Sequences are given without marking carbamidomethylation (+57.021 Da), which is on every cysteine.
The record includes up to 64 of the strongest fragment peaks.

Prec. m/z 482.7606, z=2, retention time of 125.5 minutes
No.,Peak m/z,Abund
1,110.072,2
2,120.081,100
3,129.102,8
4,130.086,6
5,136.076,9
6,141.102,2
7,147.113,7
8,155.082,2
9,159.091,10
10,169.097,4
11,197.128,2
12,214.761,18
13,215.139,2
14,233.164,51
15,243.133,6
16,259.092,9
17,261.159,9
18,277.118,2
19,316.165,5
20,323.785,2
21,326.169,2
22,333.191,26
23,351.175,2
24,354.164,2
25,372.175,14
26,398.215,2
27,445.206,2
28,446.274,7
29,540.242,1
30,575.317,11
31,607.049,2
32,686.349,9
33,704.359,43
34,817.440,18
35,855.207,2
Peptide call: FLEELWK
Conf.: confident
Precursor mass error: +0.1 ppm
Share of listed intensity explained: 87%
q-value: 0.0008
Identified fragments: y1 at 147.113, y2 at 333.191, y3 at 446.274, y4 at 575.317, y5 at 704.359, y6 at 817.440, b2 at 261.159, y1-H2O at 129.102, y1-NH3 at 130.086, y2-NH3 at 316.165, y5-H2O at 686.349, a2 at 233.164, internal LE-CO at 215.139, internal LE at 243.133, internal EE at 259.092, internal LEE-H2O at 354.164, internal LEE at 372.175, imm(F) at 120.081, imm(W) at 159.091

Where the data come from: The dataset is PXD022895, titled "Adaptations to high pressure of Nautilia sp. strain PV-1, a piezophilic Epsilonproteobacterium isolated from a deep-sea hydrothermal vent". Sample organism: Nautilia sp. PV-1. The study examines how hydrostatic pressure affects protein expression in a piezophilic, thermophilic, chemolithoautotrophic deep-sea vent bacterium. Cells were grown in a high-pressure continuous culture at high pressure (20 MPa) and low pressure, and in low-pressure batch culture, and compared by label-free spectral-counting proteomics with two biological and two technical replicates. Sample conditions: strain: PV-1; material: cells; genome: NZ_CP026530. The digest was prepared with trypsin. Spectra from Q Exactive HF.